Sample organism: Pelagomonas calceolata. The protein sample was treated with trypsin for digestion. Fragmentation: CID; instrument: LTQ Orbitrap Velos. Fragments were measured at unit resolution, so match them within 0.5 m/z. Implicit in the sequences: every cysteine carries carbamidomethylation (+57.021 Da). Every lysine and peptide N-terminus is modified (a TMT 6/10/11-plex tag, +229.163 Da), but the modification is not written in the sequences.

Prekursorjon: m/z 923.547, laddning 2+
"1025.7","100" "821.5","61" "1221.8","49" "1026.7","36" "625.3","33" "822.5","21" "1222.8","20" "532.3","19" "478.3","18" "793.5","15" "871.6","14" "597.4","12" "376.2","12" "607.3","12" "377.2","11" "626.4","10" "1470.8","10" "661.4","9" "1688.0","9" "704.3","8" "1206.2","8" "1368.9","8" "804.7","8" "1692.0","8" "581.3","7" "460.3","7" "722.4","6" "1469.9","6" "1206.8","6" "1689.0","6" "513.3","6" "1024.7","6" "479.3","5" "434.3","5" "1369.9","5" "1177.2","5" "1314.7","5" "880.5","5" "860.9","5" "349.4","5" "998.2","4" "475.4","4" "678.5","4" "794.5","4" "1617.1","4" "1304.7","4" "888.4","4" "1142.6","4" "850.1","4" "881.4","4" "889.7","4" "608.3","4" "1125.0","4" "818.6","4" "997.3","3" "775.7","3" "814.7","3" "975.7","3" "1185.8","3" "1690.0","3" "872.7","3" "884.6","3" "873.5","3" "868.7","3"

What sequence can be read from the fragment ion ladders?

The 2+ precursor ion, m/z 923.547, has neutral mass 1845.079 Da.

Starting from water plus a proton (19.018), the y series reads from the C-terminus:
y1 376.2: +357.2 = K(+229.16)
y2 475.4: +99.2 = V
y3 532.3: +56.9 = G
y4 661.4: +129.1 = E
y6 871.6: +210.2 = a gap that may be L/I + P (this step gives no order)
y8 1025.7: +154.1 = a gap that may be G + P (this step gives no order)
y10 1221.8: +196.1 = a gap that may be P + V (this step gives no order)
y11 1368.9: +147.1 = F
y12 1469.9: +101.0 = T
MH+ minus the last y ion: 376.2 = F with the terminal +229.16

b ladder, starting at 1.007 for a proton, read from the N-terminus:
b1 377.2: +376.2 = F with the terminal +229.16
b2 478.3: +101.1 = T
b3 625.3: +147.0 = F
b4 722.4: +97.1 = P
b5 821.5: +99.1 = V
b7 975.7: +154.2 = a gap that may be G + P (this step gives no order)
b9 1185.8: +210.1 = a gap that may be L/I + P (this step gives no order)
b10 1314.7: +128.9 = E
b? 1470.8: +156.1 = a gap that may be R, or G + V (this step gives no order)
Last b -> MH+ - H2O (whole peptide): 357.3 = K(+229.16)

Together the steps give FTFPV(154.2 Da)(210.1 Da)EGVK, with each open stretch written as its mass.

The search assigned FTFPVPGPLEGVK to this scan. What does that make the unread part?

The gap of 154.2 is PG, calculated 154.074.
The gap of 210.1 is PL, calculated 210.137.
Total: 1845.081 Da calculated, 1845.079 Da from the precursor.

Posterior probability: 99%
Marked peaks: 376.2 y1, 475.4 y2, 532.3 y3, 661.4 y4, 871.6 y6, 1025.7 y8, 513.3 y8^2+, 1221.8 y10, 1368.9 y11, 1469.9 y12, 377.2 b1, 478.3 b2, 625.3 b3, 722.4 b4, 821.5 b5, 975.7 b7, 1185.8 b9, 1314.7 b10, 1470.8 b12, 460.3 b2-H2O, 607.3 b3-H2O, 704.3 b4-H2O, 349.4 a1, 597.4 a3, 793.5 a5, 479.3 b2 iso1, 626.4 b3 iso1, 822.5 b5 iso1, 872.7 y6 iso1, 1026.7 y8 iso1, 1222.8 y10 iso1, 1369.9 y11 iso1